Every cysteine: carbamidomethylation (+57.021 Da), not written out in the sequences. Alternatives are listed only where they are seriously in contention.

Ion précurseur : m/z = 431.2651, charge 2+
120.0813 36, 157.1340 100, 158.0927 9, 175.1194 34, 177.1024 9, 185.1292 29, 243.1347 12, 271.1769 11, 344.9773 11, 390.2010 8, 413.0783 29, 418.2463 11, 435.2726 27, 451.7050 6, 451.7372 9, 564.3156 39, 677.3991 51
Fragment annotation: 175.1194 -> y(1), 435.2726 -> y(3), 564.3156 -> y(4), 677.3991 -> y(5), 185.1292 -> b(2), 158.0927 -> y(1)-NH3, 271.1769 -> y(2)-NH3, 418.2463 -> y(3)-NH3, 157.1340 -> a(2), 243.1347 -> int LE, 390.2010 -> int LEF, 120.0813 -> imm(F)
Sequence: ALLEFLR
Posterior probability: 0.95
Mods: none
Calculated monoisotopic mass: 860.5120 Da
Error: +4.2 ppm
Observed mass: 860.516 Da
Order taken from the database: A1-L2, F5-L6

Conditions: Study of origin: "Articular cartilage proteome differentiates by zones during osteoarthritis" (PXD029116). Organism of origin: Homo sapiens. The sample: material: articular cartilage; extract: deep zone. Protease used: trypsin. Source instrument: Q Exactive.